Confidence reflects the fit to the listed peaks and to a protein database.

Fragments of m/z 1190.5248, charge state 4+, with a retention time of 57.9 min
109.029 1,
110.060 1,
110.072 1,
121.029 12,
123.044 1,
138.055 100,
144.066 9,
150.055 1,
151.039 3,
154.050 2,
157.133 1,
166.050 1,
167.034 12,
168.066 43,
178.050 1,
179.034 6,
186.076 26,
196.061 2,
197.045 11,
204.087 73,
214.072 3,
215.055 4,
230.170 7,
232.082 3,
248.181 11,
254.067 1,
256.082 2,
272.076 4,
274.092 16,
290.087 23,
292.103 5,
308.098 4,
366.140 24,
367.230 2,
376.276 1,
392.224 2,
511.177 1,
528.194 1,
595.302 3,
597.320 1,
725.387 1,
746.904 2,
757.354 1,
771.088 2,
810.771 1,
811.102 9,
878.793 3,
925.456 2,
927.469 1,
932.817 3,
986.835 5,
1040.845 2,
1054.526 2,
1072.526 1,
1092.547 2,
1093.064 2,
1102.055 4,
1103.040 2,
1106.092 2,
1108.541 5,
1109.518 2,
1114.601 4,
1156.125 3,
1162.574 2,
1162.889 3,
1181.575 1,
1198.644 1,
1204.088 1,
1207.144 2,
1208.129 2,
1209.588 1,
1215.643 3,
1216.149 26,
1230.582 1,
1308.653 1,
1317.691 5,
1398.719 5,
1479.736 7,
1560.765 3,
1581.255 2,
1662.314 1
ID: no reliable match
Precursor neutral mass: 4758.070 Da

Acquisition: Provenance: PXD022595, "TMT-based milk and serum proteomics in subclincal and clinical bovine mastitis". Organism: Bos taurus. Recorded for this sample: material: serum. Digestion was done with trypsin. Data acquired on Q Exactive.